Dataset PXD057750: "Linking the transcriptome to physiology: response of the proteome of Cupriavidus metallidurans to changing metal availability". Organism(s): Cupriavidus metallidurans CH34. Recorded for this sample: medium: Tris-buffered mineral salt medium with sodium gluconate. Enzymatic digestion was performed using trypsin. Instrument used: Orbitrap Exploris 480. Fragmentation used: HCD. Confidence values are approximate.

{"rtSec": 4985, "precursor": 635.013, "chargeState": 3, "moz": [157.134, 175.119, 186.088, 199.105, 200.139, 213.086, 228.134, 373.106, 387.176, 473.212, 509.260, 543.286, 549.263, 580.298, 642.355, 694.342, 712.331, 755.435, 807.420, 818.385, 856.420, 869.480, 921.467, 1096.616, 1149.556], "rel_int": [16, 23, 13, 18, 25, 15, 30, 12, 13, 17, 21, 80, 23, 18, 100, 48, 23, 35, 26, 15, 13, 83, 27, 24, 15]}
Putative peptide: RLSADVLNLNINASSTSK
Probability correct: 0.99
Elemental formula: C79H139N25O29
Calculated mass: 1902.0171 Da
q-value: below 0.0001
Protein: Aspartate carbamoyltransferase catalytic subunit (pyrB, Q1LJR3)
Measured neutral mass: 1902.017 Da
Interpreted peaks: 186.09 internal-NA, 200.14 internal-LN-CO, 228.13 internal-LN, 509.26 y_5, 543.29 b_5, 580.30 y_6, 642.36 b_6, 694.34 y_7, 755.44 b_7, 807.42 y_8, 869.48 b_8, 921.47 y_9, 1096.62 b_10